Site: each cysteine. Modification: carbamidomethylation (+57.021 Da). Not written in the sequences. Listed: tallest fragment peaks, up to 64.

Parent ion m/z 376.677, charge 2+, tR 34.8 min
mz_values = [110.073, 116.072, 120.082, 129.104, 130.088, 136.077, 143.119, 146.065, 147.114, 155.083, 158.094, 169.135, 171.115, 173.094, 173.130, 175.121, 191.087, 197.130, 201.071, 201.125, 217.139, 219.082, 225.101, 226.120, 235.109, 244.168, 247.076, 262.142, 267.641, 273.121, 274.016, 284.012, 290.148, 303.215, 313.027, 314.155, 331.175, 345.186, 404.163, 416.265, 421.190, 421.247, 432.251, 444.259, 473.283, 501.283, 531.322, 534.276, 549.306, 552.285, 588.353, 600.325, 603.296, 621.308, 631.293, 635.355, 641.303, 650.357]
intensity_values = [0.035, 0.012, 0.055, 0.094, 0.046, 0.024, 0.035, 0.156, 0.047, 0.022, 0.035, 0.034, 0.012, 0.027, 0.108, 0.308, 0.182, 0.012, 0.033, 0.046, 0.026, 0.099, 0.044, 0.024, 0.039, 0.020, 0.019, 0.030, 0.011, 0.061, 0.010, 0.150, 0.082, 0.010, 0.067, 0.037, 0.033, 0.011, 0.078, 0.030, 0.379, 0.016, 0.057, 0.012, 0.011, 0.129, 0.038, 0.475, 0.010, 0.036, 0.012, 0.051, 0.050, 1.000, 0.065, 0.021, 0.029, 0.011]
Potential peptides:
  MSIMDR - almost certain, 99%
Chemical formula: C29H53N9O10S2 | Theoretical neutral mass: 751.3357 Da | Backbone bonds with an ion: 5 of 5 | Measured neutral mass: 751.339 Da
Fragment annotation: {"621.308": "y5", "534.276": "y4", "421.190": "y3", "175.121": "y1", "191.087": "a2", "173.130": "int. SI-CO", "219.082": "b2", "290.148": "y2", "404.163": "y3-NH3", "273.121": "y2-NH3", "603.296": "y5-H2O", "201.125": "int. SI", "314.155": "b3-H2O", "158.094": "y1-NH3", "201.071": "b2-H2O", "247.076": "int. MD", "267.641": "y4^2"}

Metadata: Species sampled: Homo sapiens. Protease used: trypsin. Peptide fragmentation: HCD.